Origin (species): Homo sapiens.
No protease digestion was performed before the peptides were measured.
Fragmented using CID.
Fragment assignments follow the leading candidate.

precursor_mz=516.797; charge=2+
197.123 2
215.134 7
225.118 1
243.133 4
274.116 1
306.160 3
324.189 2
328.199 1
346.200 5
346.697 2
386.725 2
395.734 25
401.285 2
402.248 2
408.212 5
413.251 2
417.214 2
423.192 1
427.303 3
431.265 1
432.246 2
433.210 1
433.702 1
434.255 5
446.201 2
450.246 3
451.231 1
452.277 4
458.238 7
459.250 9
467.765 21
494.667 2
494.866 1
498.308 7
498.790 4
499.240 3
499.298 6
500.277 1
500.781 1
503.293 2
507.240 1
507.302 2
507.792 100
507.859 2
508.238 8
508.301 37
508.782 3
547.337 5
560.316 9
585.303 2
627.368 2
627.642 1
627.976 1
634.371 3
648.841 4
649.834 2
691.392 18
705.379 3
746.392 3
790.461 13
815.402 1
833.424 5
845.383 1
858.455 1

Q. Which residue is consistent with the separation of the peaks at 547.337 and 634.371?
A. Between the peaks lies a gap of 87.034, matching serine (S), for which the residue mass is 87.032.

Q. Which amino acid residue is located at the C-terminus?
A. That is arginine (R).

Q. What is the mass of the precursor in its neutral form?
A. The calculation (m/z − 1.00728) × 2 returns 1031.579 Da.

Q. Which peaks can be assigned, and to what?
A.
m/z 306.16: y2
m/z 434.26: y3
m/z 547.34: y4
m/z 634.37: y5
m/z 691.39: y6
m/z 346.20: y6++
m/z 790.46: y7
m/z 395.73: y7++
m/z 452.28: y8++
m/z 243.13: b2
m/z 386.73: y7-H2O++
m/z 324.19: b3-H2O
m/z 507.79: p-H2O++

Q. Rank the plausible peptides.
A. EIVGSIKMR
Certainty: high
Likely co-fragmented peptide: AESWGTGRAV (2+, m/z 517.26): y4 402.25, y5 503.29, y6 560.32, y7 746.39, y8 833.42